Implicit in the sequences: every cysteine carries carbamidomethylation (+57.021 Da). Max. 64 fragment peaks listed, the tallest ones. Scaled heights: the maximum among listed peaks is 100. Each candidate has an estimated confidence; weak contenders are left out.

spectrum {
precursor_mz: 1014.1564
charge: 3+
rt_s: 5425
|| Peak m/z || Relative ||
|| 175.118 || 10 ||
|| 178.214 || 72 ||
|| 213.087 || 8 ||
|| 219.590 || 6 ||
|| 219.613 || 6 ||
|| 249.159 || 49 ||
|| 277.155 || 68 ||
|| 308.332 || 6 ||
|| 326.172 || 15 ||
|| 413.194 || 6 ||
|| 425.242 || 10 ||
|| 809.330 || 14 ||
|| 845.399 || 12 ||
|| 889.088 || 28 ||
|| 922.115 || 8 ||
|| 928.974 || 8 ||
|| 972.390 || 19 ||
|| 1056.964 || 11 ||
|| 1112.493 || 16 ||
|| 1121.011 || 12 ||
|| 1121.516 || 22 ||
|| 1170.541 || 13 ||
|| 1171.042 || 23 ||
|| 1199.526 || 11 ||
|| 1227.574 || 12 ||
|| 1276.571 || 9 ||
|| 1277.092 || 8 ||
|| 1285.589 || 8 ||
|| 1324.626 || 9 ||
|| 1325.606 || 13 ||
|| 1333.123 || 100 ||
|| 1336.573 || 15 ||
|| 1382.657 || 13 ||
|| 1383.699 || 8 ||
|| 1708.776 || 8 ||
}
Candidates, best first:
1. YLVPDLVQEYIEK(gg)HNLYSSESEDR [90%]
Intensity explained: 71%; Bond coverage: 10 of 23; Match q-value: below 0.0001; From protein: Nicotinamide/nicotinic acid mononucleotide adenylyltransferase 1 (NMNAT1, Q9HAN9); Location: 238-261; Residues whose order the peaks leave open: Y1-L2, P4-L6, E9-K13, N15-L16, S18-D23
Peak annotations: 175.118 -> y(1), 213.087 -> int(PD), 249.159 -> a(2), 277.155 -> b(2), 326.172 -> int(PDL), 425.242 -> int(LVPD), 809.330 -> y(7), 889.088 -> y(21)+++, 972.390 -> y(8), 1056.964 -> y(16)++, 1112.493 -> y(17)-NH3++, 1121.011 -> y(17)++, 1121.516 -> y(17)++ M+1, 1170.541 -> y(18)++, 1171.042 -> y(18)++ M+1, 1199.526 -> y(10), 1324.626 -> y(21)-NH3++, 1333.123 -> y(21)++, 1336.573 -> y(11), 1382.657 -> y(22)++

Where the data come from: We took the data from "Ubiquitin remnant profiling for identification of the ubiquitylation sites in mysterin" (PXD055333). The sample material stems from Homo sapiens. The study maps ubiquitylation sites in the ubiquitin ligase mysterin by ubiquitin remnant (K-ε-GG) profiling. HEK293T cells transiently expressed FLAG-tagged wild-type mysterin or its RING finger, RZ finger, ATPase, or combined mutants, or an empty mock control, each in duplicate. Conditions of this sample: strain: HEK293T; material: cells; genotype: mysterin RING finger mutant (H4014N) overexpression; extract: K-ε-GG ubiquitin remnant peptide enrichment. The sample was digested using trypsin. Data were collected with HCD fragmentation on Orbitrap Fusion Lumos.